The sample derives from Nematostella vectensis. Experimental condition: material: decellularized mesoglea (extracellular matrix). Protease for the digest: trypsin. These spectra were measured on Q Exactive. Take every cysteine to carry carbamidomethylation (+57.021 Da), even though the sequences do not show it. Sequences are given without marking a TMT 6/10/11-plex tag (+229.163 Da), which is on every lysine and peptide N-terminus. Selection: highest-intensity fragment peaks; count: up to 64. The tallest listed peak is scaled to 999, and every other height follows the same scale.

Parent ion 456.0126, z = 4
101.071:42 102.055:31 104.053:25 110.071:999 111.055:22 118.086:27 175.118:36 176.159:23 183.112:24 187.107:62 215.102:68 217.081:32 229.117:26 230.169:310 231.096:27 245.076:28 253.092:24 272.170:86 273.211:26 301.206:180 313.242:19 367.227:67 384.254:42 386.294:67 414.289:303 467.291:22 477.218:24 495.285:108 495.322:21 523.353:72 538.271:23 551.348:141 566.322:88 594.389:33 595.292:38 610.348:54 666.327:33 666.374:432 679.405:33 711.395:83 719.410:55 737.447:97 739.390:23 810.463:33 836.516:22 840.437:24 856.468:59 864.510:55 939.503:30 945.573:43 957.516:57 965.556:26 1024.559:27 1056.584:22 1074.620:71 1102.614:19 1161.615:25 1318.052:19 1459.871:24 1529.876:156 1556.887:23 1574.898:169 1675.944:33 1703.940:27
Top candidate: AIHDVVTHKDEV
Conf.: 99%
Alternatives: none found
Elemental formula: C75[13C]8H135N19[15N]2O24
Monoisotopic mass: 1820.0198 Da
Precursor mass error: +0.8 ppm
Intensity explained: 75%
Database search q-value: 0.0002
From protein: Aspartate aminotransferase (NEMVEDRAFT_v1g246662, A7SPW2)
Species: Nematostella vectensis
Fragment matches: H immonium (110.071) | b4 (666.374) | cleaved tag (230.169) | b2 (414.289) | b1 (301.206) | b10 (1574.898) | b3 (551.348) | int(THKD) (711.395) | a3 (523.353) | a8 (1074.620) | int(DV) (215.102) | a2 (386.294) | int(DV-CO) (187.107) | y5 (856.468) | y6 (957.516) | b6 (864.510) | y4 (719.410) | int(HKD) (610.348) | a11 (1675.944) | int(DE-CO) (217.081) | E immonium (102.055) | y6-H2O (939.503) | int(DE) (245.076) | b11 (1703.940) | y1 (118.086) | y2-H2O (229.117) | b7 (965.556) | a1 (273.211) | b9 (1459.871) | int(HD) (253.092) | int(HKDE) (739.390) | b10-H2O (1556.887) | a6 (836.516) | y7 (1056.584) | int(HK) (495.322) | b8 (1102.614)